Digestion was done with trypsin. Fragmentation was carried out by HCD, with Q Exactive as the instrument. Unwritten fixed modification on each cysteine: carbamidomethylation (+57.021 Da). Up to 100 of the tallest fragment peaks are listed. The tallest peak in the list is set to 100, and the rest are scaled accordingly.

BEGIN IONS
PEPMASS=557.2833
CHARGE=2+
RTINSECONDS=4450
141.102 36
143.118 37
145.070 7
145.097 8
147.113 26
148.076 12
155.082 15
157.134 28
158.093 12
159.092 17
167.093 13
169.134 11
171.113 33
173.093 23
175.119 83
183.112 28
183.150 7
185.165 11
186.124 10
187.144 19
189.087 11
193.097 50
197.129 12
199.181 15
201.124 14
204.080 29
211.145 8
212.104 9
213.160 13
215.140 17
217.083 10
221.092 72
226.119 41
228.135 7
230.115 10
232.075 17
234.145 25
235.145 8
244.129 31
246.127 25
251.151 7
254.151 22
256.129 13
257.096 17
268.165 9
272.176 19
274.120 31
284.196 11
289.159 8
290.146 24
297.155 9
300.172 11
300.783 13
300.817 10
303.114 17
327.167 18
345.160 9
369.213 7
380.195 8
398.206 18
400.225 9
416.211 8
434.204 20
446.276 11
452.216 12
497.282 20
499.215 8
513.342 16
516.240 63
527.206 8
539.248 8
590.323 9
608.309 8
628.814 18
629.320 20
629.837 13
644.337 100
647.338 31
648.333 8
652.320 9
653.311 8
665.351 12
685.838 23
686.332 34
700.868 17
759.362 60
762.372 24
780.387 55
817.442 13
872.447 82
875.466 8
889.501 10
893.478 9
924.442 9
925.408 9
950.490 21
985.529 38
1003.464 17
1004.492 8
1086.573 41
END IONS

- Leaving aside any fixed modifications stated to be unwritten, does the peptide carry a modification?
  Yes. Reportable: dioxidation on W8.

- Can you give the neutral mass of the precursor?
  Neutral mass: 1112.552 Da; formula: (m/z − 1.00728) × 2.

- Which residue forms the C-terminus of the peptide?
  K (lysine).

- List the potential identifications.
  YGLGATVW[Dioxidation]SK
ID confidence: 90%

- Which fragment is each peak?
  y1	147.11
Imm-W	159.09
a2	193.10
internal GAT-H2O	212.10
b2	221.09
internal GLG	228.14
internal GAT	230.12
y2	234.15
y3-H2O	434.20
y3	452.22
b7-H2O	644.34
y5	652.32
y7-H2O	762.37
y7	780.39
y8-H2O	875.47
y8	893.48
y9	950.49